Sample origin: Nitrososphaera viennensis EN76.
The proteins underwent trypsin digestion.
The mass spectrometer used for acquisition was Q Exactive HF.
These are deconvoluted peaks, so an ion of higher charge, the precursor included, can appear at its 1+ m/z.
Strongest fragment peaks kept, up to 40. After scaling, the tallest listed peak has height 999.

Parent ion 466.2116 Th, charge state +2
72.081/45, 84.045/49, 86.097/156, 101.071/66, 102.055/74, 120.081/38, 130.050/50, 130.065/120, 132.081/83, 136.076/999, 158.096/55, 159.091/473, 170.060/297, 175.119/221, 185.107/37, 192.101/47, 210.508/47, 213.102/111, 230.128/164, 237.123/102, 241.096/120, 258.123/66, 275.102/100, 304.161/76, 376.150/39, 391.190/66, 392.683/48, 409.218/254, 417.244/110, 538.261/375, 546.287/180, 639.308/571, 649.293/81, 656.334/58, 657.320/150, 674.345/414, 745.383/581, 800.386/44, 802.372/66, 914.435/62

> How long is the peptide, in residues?
Peptide length = 7 residues.

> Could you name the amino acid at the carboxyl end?
The residue is arginine (R).

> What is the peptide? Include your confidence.
1. [Acetyl]-SYTESFR, 0.99

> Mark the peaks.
{"175.119": "y(1) +R", "409.218": "y(3) +SF", "538.261": "y(4) +E", "639.308": "y(5) +T", "802.372": "y(6) +Y", "130.050": "b(1) +[Acetyl]-S", "392.683": "y(6)-H2O++", "275.102": "b(2)-H2O", "376.150": "b(3)-H2O", "102.055": "a(1)", "84.045": "E-H2O immonium", "120.081": "F immonium", "136.076": "Y immonium"}

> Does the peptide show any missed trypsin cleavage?
None were missed.

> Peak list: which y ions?
y1, y3, y4, y5 and y6.